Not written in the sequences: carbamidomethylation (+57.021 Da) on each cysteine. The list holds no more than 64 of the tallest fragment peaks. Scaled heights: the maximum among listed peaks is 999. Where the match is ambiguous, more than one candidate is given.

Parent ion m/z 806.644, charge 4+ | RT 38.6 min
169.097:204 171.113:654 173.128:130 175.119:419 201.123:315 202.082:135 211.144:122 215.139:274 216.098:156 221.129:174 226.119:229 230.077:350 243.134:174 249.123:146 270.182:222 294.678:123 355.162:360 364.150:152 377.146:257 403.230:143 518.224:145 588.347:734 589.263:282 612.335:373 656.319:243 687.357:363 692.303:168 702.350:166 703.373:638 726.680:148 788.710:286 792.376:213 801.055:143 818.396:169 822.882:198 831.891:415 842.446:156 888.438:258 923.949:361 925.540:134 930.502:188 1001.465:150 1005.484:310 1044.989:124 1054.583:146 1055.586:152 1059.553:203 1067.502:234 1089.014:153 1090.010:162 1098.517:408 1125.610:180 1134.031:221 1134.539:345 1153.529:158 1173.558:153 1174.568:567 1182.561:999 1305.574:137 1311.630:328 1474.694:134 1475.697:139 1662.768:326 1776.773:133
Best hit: AVVTFDNLPAGEYAISTYHDENIN(deam)GKLDR
Probability correct: 0.99
PTMs: deamidation on N24
Calculated mass: 3222.5469 Da
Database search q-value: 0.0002
Source protein: DUF2141 domain-containing protein (Fjoh_4915, A5FA53)
Position in protein: 65-93
Taxon: Flavobacterium johnsoniae
Residues the ladder does not order: A1-V2, T4-L8, G11-E12, S16-T17, N22-I23, G25-K26, L27-D28
Interpreted peaks: 169.097 [int PA]; 171.113 [b2]; 173.128 [int VT-CO]; 175.119 [y1]; 201.123 [int VT]; 202.082 [int DN-CO]; 211.144 [int LP]; 221.129 [int TF-CO]; 226.119 [int PAG]; 230.077 [int DN]; 249.123 [int TF]; 270.182 [b3]; 294.678 [y5 2+]; 355.162 [int PAGE]; 364.150 [int TFD]; 377.146 [int FDN]; 403.230 [y3]; 518.224 [int PAGEY]; 588.347 [y5]; 589.263 [int PAGEYA]; 656.319 [y11 2+]; 703.373 [y6]; 788.710 [y21 3+]; 822.882 [y14-H2O 2+]; 831.891 [y14 2+]; 842.446 [b8-H2O]; 888.438 [y15 2+]; 923.949 [y16 2+]; 930.502 [y8]; 1005.484 [y17 2+]; 1059.553 [y9]; 1090.010 [y19-NH3 2+]; 1098.517 [y19 2+]; 1134.031 [y20 2+]; 1134.539 [y20 2+ isotope]; 1173.558 [y21-H2O 2+]; 1174.568 [y10]; 1182.561 [y21 2+]; 1311.630 [y11]; 1474.694 [y12]; 1475.697 [y12 isotope]; 1662.768 [y14]

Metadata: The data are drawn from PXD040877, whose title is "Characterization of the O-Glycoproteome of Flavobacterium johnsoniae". Origin (species): Flavobacterium johnsoniae UW101. The sample: strain: UW101; extract: SDS-PAGE gel bands, trypsin digest. Proteins were digested with trypsin. Recorded on Orbitrap Fusion Lumos.